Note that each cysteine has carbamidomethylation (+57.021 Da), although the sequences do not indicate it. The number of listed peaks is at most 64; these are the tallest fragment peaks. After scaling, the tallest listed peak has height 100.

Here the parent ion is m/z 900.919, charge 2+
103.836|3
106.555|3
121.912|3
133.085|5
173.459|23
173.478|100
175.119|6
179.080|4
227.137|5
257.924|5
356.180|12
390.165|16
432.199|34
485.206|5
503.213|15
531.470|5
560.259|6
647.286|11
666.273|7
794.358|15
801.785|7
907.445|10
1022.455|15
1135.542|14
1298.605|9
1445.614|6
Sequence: (ac)-ALEM(ox)YLDLFSQPCR
Match probability: 0.99
Close rivals: none in contention
Molecular formula: C79H121N19O25S2; Share of listed intensity explained: 52%; From protein: Glutathione S-transferase theta-1 (H4Q32_019569, A0ABQ8LLD9); Location: 2-15; Species: Labeo rohita; Neutral mass: 1799.823 Da; Residues whose order the peaks leave open: A1-L2, P12-C13
Matched peaks:
103.836|3 (?)
106.555|3 (?)
121.912|3 (?)
133.085|5 (?)
173.459|23 (?)
173.478|100 (?)
175.119|6 (y1)
179.080|4 (?)
227.137|5 (b2)
257.924|5 (?)
356.180|12 (b3)
390.165|16 (internal LEM(ox))
432.199|34 (y3)
485.206|5 (b4-H2O)
503.213|15 (b4)
531.470|5 (?)
560.259|6 (y4)
647.286|11 (y5)
666.273|7 (b5)
794.358|15 (y6)
801.785|7 (?)
907.445|10 (y7)
1022.455|15 (y8)
1135.542|14 (y9)
1298.605|9 (y10)
1445.614|6 (?)

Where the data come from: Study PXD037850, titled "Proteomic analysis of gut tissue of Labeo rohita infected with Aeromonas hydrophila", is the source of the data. The sample derives from Labeo rohita. Recorded for this sample: material: intestine tissue; treatment: vehicle (PBS injection); time: 48 hours post infection. Digestion of the proteins employed trypsin. The fragmentation method was HCD, and the measurements were made on Orbitrap Fusion.